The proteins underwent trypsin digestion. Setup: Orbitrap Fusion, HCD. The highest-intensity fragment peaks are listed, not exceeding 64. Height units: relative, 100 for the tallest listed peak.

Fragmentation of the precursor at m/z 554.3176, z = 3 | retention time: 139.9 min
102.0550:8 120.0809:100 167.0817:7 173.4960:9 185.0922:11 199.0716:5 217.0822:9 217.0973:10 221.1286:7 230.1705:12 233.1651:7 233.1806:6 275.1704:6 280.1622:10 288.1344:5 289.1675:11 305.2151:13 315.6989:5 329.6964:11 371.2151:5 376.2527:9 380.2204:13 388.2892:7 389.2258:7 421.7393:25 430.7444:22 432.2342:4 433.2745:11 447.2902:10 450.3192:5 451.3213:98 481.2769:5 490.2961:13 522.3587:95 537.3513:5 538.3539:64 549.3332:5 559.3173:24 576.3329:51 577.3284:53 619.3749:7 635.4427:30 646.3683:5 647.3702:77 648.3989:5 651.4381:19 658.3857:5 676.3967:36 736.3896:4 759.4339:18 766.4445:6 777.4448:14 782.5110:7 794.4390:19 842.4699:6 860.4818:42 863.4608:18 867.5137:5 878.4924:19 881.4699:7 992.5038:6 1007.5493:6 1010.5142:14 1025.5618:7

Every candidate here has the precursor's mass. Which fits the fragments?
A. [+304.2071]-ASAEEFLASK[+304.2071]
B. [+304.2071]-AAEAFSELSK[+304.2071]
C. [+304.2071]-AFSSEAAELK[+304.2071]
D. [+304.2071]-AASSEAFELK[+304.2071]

[+304.2071]-AAEAFSELSK[+304.2071], listed as B. Ion matches (b and y): 3 for A, 11 for B, 2 for C and 3 for D.

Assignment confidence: 99%
Matched peaks:
- imm(E), 102.0550
- imm(F), 120.0809
- SE-H2O internal, 199.0716
- SE internal, 217.0822
- cleaved tag, 305.2151
- b1, 376.2527
- b2, 447.2902
- y1, 451.3213
- y2, 538.3539
- b3, 576.3329
- a4, 619.3749
- b4, 647.3702
- y3, 651.4381
- a5, 766.4445
- b5, 794.4390
- b6-H2O, 863.4608
- y5, 867.5137
- b6, 881.4699
- b7-H2O, 992.5038
- b7, 1010.5142
Likely interfering peptide: [+304.2071]-QGSVTTFLAK[+304.2071] (3+, m/z 554.00): b2 490.2961, y2 522.3587, b3 577.3284, y3 635.4427, b4 676.3967, b5 777.4448, y4 782.5110, b6 878.4924, b7 1025.5618